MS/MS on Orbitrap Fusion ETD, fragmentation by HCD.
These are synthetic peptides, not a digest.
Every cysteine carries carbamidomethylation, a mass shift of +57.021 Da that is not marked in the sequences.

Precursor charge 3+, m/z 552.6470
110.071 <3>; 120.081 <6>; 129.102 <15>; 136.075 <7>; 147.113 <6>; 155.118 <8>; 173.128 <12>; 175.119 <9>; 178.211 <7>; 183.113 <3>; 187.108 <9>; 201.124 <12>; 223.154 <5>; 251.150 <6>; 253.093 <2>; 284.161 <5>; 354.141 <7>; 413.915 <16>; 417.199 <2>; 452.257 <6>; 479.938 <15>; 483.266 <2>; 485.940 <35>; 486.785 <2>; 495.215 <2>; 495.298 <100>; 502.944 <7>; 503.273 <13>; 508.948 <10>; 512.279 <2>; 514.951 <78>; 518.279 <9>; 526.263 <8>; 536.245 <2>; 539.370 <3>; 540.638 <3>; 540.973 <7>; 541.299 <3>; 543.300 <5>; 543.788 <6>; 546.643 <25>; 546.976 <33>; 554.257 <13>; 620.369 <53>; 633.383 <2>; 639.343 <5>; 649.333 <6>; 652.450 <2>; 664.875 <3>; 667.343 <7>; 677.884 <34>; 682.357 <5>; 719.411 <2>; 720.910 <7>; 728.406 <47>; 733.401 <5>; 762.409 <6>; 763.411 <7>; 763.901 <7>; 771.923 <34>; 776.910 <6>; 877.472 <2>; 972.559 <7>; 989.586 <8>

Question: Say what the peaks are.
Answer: 495.298 = y8++; 514.951 = y13+++; 620.369 = y10++; 728.406 = y12++; 485.940 = y12+++; 771.923 = y13++; 677.884 = y11++; 546.976 = p-NH3+++; 546.643 = p-H2O+++; 554.257 = b5+; 173.128 = a2+; 201.124 = b2+; 175.119 = y1+; 989.586 = y8+; 526.263 = a5+; 354.141 = internal-TDH; 136.075 = Y immonium; 667.343 = b6+; 763.901 = y13-NH3++ isotope; 763.411 = y13-NH3++; 972.559 = b9-H2O+; 452.257 = y11+++; 251.150 = internal-HI; 649.333 = b6-H2O+; 223.154 = internal-HI-CO; 639.343 = a6+; 284.161 = b3-H2O+; 183.113 = b2-H2O+; 110.071 = H immonium; 719.411 = y12-H2O++; 877.472 = b8+; 253.093 = internal-DH; 486.785 = b9-H2O++; 536.245 = b5-H2O+; 417.199 = b4+

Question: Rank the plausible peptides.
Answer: LSTDHIPILYRTAR
Est. probability: 99%